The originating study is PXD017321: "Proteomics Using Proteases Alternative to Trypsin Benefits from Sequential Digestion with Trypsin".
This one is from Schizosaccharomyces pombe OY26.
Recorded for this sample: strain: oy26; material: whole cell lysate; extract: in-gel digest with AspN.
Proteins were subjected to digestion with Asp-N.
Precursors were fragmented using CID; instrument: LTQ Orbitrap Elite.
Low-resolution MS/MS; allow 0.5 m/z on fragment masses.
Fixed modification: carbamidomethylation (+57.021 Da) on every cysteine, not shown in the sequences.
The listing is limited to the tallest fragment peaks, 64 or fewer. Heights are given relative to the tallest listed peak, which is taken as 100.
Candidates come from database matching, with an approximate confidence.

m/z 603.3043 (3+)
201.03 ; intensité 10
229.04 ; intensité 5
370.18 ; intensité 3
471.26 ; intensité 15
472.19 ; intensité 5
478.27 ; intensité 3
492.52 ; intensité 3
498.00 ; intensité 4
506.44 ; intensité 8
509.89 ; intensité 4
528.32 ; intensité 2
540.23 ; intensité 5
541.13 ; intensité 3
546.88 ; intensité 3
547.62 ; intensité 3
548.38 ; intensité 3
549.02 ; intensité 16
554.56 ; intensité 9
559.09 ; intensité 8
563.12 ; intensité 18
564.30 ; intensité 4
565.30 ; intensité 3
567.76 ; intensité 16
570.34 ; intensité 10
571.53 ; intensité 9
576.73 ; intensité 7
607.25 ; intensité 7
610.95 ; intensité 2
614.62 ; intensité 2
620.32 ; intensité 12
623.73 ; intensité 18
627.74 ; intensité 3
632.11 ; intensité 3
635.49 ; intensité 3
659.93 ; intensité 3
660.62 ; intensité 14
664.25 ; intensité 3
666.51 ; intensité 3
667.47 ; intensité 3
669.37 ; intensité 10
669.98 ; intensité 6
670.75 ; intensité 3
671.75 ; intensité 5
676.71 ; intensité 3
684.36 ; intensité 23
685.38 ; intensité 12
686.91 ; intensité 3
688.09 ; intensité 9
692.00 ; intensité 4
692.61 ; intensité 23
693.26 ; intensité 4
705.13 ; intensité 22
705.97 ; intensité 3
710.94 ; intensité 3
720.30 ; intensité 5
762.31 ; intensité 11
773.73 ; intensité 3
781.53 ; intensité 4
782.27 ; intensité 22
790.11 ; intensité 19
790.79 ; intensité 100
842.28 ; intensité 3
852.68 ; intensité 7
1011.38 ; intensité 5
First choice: DLGNYERYLNVTLTH (0.99)
Modifications: none; Monoisotopic mass: 1806.8901 Da; Mass error: +0.6 ppm; Explained intensity: 47%; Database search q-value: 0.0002; Protein match: CTP synthase (ura7, O42644); Location: 70-84; Measured neutral mass: 1806.891 Da; Stretches of unproven order: D1-L2, E6-Y8, L13-H15
Identified fragments: [(229.04, "b2"), (370.18, "y3"), (471.26, "y4"), (472.19, "y4 13C"), (506.44, "b8^2"), (563.12, "b9^2 or b5"), (570.34, "y5"), (623.73, "y10^2"), (669.37, "b11^2"), (684.36, "y6"), (685.38, "y6 13C"), (705.13, "y11^2"), (762.31, "y12^2"), (790.79, "y13^2"), (1011.38, "b8")]